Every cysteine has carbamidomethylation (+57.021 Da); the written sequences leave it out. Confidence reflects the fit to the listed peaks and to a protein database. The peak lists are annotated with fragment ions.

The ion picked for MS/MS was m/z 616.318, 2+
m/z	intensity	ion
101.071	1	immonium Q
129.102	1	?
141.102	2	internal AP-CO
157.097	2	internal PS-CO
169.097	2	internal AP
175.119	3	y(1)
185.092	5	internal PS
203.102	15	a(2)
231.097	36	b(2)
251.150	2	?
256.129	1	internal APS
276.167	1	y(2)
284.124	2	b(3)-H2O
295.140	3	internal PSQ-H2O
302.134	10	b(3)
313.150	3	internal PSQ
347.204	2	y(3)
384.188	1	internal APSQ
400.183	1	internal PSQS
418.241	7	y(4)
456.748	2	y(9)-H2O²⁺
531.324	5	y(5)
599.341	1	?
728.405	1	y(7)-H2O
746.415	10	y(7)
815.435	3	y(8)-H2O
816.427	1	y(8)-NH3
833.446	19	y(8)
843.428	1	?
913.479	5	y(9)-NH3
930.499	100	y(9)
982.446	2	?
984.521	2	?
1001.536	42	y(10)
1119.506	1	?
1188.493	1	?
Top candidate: TEAPSQSIAATR (0.99)
Chemical formula: C50H86N16O20
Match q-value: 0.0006
Neutral mass: 1230.621 Da
Order not fixed by the main ion series: T1-E2, Q6-S7

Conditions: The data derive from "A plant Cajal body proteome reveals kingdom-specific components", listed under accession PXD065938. The analysed material came from Nicotiana benthamiana. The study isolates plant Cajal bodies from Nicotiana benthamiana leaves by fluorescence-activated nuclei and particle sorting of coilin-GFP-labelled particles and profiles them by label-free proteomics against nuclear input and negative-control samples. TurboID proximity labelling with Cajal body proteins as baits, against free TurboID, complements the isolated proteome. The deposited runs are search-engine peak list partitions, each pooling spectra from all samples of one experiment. Recorded for this sample: material: leaf nuclear fractions and isolated Cajal bodies; extract: fluorescence-activated sorted nuclei and particles, crosslink reversed; method: label-free, Orbitrap Exploris 480, top20 HCD; pooled peak list. Enzyme used for proteolysis: trypsin. These are deconvoluted peaks, so an ion of higher charge, the precursor included, can appear at its 1+ m/z.